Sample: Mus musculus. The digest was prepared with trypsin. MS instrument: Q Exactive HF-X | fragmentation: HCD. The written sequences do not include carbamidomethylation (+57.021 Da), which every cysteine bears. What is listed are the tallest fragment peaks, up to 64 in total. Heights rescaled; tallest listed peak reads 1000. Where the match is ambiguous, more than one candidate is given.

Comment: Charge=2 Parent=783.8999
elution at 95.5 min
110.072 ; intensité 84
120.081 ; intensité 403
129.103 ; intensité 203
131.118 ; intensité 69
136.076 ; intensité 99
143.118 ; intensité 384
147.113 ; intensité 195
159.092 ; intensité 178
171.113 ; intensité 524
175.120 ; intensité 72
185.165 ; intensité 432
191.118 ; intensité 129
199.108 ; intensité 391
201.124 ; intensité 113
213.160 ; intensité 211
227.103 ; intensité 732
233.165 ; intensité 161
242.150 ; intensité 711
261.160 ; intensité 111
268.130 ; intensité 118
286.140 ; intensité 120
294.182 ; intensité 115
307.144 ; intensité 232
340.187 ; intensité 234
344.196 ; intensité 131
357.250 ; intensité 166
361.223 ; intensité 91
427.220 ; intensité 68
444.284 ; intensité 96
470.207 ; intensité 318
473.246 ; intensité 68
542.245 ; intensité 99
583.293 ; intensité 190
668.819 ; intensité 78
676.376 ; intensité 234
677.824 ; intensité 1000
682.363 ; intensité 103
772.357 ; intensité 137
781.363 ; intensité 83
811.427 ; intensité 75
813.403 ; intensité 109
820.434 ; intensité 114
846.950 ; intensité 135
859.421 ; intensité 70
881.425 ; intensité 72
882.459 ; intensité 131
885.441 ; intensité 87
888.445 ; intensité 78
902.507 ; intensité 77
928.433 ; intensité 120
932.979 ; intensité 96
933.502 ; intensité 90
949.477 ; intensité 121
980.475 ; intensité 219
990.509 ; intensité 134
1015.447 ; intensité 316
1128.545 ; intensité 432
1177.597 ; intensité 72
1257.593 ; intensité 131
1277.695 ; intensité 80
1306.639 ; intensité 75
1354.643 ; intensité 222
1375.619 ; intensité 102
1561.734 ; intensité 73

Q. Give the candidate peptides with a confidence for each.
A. LVPELSDMVIYCK (99%)

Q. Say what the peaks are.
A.
129.103,y1-H2O
136.076,Y immonium
147.113,y1
185.165,a2
213.160,b2
307.144,y2
340.187,PEL internal
427.220,PELS internal
470.207,y3
542.245,PELSD internal
583.293,y4
668.819,y11-H2O^2
677.824,y11^2
682.363,y5
813.403,y6
885.441,b8
928.433,y7
1128.545,y9
1257.593,y10
1354.643,y11

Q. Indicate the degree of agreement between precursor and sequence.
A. The error is +1.2 ppm, given a calculated m/z of 783.8989.

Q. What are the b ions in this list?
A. b2 and b8.

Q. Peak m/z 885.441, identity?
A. The ion b8 gives the peak at m/z 885.441; it corresponds to the first 8 residues (LVPELSDM), charge 1+.

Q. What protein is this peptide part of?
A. 1-phosphatidylinositol 4,5-bisphosphate phosphodiesterase delta-1 (Plcd1, Q8R3B1), residues 488 to 500.